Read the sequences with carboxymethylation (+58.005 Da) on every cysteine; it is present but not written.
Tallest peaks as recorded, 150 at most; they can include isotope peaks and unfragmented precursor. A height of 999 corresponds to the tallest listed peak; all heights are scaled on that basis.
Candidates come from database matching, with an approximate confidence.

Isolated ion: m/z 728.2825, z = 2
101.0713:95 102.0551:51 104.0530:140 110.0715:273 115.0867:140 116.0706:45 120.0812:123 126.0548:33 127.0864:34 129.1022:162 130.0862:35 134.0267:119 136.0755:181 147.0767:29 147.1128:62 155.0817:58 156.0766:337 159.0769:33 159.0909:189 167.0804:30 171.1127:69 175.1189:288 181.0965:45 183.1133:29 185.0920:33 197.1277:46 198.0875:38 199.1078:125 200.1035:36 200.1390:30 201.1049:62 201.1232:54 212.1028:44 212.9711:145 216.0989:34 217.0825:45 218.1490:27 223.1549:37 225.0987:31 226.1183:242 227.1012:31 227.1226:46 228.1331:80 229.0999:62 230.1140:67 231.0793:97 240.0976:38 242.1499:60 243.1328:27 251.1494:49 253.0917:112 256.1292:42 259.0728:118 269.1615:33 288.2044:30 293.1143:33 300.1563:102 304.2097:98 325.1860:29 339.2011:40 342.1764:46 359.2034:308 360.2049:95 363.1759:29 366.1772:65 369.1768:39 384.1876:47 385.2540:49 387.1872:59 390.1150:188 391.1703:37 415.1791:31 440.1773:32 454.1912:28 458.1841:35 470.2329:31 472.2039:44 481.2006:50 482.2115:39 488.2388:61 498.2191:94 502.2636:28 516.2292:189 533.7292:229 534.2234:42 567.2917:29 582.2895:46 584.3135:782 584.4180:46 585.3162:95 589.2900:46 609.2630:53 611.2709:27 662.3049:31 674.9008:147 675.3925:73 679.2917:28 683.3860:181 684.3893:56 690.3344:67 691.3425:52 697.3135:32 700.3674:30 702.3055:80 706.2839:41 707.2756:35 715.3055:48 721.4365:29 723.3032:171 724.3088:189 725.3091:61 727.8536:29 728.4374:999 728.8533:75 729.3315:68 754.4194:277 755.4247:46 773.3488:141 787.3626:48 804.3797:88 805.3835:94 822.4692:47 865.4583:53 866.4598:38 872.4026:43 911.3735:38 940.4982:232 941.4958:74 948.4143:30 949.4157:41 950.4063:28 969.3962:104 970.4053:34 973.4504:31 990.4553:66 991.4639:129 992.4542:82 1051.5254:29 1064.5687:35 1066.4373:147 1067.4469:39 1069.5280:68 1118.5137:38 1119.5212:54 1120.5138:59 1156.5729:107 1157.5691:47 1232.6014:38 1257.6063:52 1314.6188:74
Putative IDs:
1. MPCPPECPESLH, probability 75%
Precursor neutral mass: 1454.550 Da
Peak identities: 156.0766 y1, 269.1615 y2, 582.2895 y5, 969.3962 y8, 533.7292 y9^2+, 229.0999 b2, 390.1150 b3, 251.1494 y2-H2O, 201.1049 a2, 102.0551 immonium E, 104.0530 immonium M, 110.0715 immonium H, 970.4053 y8 isotope

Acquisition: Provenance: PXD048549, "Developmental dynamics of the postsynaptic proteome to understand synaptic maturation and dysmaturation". Organisms in this study: Callithrix jacchus and Mus musculus. Recorded for this sample: health: normal; time: adult; extract: postsynaptic density fraction. Peptides were generated by digestion with trypsin. MS instrument: Q Exactive HF-X | fragmentation: HCD.